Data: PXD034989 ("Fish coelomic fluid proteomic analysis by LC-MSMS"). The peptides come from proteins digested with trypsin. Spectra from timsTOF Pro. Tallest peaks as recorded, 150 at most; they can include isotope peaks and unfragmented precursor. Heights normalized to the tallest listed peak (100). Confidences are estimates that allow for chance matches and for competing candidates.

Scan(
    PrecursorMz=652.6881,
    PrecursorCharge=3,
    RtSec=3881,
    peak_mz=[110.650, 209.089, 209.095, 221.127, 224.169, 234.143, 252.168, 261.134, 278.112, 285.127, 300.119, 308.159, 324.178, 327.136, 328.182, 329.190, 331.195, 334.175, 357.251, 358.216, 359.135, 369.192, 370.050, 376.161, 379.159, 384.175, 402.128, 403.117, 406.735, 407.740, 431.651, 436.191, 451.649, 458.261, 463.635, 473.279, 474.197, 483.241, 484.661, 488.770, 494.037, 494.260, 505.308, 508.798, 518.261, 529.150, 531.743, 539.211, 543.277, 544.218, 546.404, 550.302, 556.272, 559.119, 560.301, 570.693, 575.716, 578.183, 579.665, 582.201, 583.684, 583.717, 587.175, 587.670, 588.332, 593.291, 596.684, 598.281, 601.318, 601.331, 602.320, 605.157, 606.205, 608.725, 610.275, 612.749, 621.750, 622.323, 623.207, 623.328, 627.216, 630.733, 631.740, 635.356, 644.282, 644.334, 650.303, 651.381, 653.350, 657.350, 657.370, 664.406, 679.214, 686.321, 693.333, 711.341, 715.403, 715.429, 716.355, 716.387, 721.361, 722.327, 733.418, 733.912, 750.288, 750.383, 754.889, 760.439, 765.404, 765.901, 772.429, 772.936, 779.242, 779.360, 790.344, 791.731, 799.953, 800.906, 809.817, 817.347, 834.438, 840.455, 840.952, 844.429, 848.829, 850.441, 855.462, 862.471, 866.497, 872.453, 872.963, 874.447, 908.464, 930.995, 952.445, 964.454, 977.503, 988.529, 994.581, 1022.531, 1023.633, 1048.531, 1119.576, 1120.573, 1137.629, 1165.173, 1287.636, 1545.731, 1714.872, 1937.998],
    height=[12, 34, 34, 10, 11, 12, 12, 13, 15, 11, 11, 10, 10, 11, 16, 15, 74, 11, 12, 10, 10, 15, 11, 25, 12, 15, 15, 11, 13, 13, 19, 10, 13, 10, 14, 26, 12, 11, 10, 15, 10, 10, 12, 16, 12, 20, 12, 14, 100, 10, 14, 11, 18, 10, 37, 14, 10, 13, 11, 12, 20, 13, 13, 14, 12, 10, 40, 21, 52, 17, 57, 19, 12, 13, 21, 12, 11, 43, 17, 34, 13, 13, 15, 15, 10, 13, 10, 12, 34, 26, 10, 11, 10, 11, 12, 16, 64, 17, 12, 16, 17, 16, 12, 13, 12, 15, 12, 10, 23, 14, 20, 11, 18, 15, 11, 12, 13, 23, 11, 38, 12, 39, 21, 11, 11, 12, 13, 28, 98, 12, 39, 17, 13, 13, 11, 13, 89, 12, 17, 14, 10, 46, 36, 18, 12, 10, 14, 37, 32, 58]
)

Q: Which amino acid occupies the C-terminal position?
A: Residue: lysine (K).

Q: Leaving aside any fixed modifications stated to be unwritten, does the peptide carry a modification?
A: Affirmative: oxidation on M6 and oxidation on M7.

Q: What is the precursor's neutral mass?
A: (m/z − 1.00728) × 3 = 1955.042 Da.

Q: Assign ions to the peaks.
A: 234.143: y2 +SK, 331.195: y3 +P, 543.277: y5 +PD, 866.497: y8 +PII, 994.581: y9 +K, 635.356: y11^2 +M[Oxidation]Q, 765.404: y13^2 +LM[Oxidation], 872.453: y15^2 +DV, 328.182: b3 +VLD, 840.455: y15-CH4SO^2, 765.901: y13^2 iso1, 840.952: y15-CH4SO^2 iso1

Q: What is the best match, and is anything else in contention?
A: VLDVLM[Oxidation]M[Oxidation]QKPIIPDPSK
P(correct): 0.99

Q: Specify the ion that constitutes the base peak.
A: m/z 543.277, ion y5, the last 5 residues (PDPSK), charge 1+.

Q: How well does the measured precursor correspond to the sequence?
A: By calculation the m/z is 652.6897, which means an error of -2.4 ppm.